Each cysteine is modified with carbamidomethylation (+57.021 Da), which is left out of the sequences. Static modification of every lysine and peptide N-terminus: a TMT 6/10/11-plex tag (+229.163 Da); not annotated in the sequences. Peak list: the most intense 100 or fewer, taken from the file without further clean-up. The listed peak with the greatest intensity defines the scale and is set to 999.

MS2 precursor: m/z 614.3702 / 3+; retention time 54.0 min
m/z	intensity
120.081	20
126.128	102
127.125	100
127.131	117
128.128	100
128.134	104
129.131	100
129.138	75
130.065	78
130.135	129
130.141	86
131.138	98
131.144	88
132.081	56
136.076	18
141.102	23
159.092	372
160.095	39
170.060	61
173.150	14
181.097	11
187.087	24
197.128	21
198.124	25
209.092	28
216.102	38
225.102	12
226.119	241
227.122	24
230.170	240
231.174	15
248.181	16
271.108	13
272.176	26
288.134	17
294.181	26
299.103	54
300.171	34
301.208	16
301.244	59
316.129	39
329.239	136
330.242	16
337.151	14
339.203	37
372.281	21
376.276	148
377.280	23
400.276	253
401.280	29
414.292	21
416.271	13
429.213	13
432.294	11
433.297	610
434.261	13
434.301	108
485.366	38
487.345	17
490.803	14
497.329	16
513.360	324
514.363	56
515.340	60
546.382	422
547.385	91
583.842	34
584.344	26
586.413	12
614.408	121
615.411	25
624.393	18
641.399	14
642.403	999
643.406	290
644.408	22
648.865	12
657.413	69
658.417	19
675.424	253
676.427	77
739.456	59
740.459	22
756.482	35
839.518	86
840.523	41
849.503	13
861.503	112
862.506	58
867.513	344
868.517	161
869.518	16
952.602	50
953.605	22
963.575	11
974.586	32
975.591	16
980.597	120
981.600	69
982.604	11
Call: VALEPQLWELGK
P(correct): 0.99
Theoretical neutral mass: 1840.0864 Da; Share of listed intensity explained: 90%; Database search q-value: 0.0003; From protein: 1-acylglycerol-3-phosphate O-acyltransferase 7 (Lysophosphatidic acid acyltransferase, eta) (Predicted) (Lpcat4, A6HP43); Protein positions: 320-331; Species: Rattus norvegicus; Measured neutral mass: 1840.089 Da
Fragment assignments:
126.128: tag reporter
127.125: tag reporter
127.131: tag reporter
128.128: tag reporter
128.134: tag reporter
129.131: tag reporter
129.138: tag reporter
130.135: tag reporter
130.141: tag reporter
131.138: tag reporter
131.144: tag reporter
159.092: imm(W)
160.095: imm(W) iso1
198.124: int(PQ-CO)
226.119: int(PQ)
227.122: int(PQ) iso1
230.170: intact tag
231.174: intact tag iso1
272.176: int(LW-CO)
288.134: int(WE-CO)
300.171: int(LW)
301.244: a1
316.129: int(WE)
329.239: b1
330.242: b1 iso1
339.203: int(PQL)
372.281: a2
376.276: y1
377.280: y1 iso1
400.276: b2
401.280: b2 iso1
416.271: y2-NH3
429.213: int(LWE)
433.297: y2
434.301: y2 iso1
485.366: a3
513.360: b3
514.363: b3 iso1
546.382: y3
547.385: y3 iso1
614.408: a4
615.411: a4 iso1
624.393: b4-H2O
642.403: b4
643.406: b4 iso1
644.408: b4 iso2
657.413: y4-H2O
658.417: y4-H2O iso1
675.424: y4
676.427: y4 iso1
739.456: b5
740.459: b5 iso1
839.518: a6
840.523: a6 iso1
849.503: b6-H2O
861.503: y5
862.506: y5 iso1
867.513: b6
868.517: b6 iso1
869.518: b6 iso2
952.602: a7
953.605: a7 iso1
963.575: b7-NH3
974.586: y6
975.591: y6 iso1
980.597: b7
981.600: b7 iso1
982.604: b7 iso2

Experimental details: The sample analysed here came from Rattus norvegicus. Experimental condition: material: whole brain. Digestion protease: trypsin. Fragment spectra were generated by HCD and measured on Orbitrap Fusion.